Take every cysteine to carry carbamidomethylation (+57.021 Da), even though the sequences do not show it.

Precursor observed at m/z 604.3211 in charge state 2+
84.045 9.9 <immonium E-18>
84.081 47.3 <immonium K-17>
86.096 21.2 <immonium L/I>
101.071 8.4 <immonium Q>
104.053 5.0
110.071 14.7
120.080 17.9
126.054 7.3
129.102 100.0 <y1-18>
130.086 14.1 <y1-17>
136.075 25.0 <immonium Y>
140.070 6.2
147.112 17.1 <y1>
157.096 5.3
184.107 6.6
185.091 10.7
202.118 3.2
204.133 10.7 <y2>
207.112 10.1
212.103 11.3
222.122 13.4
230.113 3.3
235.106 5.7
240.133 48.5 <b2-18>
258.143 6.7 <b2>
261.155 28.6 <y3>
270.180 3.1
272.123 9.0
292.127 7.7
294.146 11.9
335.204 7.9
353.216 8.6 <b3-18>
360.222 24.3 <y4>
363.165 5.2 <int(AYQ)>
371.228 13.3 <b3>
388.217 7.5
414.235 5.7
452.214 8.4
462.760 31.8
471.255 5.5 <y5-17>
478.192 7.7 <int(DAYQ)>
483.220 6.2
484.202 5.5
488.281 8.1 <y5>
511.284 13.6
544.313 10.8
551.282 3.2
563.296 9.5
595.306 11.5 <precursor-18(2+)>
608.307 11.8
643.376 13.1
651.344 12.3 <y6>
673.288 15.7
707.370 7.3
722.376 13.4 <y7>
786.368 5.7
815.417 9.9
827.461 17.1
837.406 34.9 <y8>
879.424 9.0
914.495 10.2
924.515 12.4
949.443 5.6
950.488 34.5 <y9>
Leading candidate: EKLDAYQVGGK
Estimated confidence: 99%
Modifications: none
Error: +2.6 ppm
Intensity explained: 58%
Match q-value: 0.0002
Stretches of unproven order: E1-K2

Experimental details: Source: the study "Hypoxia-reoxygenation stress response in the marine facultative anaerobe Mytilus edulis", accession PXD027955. The sample analysed here came from Mytilus edulis. The sample: material: digestive gland mitochondria; extract: phosphoprotein enrichment; treatment: normoxic control. The enzyme used for digestion was trypsin. Tandem mass spectra were obtained on Q Exactive.